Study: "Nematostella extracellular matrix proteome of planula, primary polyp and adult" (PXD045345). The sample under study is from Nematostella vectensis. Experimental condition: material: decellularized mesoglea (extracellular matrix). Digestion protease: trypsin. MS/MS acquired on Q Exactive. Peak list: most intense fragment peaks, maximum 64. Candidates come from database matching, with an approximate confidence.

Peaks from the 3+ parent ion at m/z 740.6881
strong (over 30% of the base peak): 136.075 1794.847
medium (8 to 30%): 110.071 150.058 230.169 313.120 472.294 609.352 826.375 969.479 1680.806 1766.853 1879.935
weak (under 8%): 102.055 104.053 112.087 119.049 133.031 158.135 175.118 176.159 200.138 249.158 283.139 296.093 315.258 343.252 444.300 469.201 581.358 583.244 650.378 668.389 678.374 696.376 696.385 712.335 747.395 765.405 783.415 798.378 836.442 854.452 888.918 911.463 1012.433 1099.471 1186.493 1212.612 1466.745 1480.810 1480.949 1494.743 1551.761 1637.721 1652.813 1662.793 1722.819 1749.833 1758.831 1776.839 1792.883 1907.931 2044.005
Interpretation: (tmt)-LEHSSADSRPGQGENLYM [99%]
Mass error: -2.5 ppm; Share of listed intensity explained: 84%; Bond coverage: 14 of 17; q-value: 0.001; Species: Nematostella vectensis; Measured neutral mass: 2219.042 Da
Fragment ions: 102.055: imm. E; 104.053: imm. M; 110.071: imm. H; 112.087: imm. R-NH3; 136.075: imm. Y; 150.058: y1; 230.169: whole tag; 283.139: internal PGQ; 313.120: y2; 315.258: a1; 343.252: b1; 444.300: a2; 469.201: internal PGQGE; 472.294: b2; 581.358: a3; 583.244: internal PGQGEN; 609.352: b3; 668.389: a4; 678.374: b4-H2O; 696.385: b4; 765.405: b5-H2O; 783.415: b5; 836.442: b6-H2O; 854.452: b6; 888.918: b15-H2O²⁺; 969.479: b7; 1212.612: b9; 1466.745: a12; 1494.743: b12; 1551.761: b13; 1652.813: a14; 1662.793: b14-H2O; 1680.806: b14; 1766.853: a15; 1776.839: b15-H2O; 1794.847: b15; 1879.935: a16; 1907.931: b16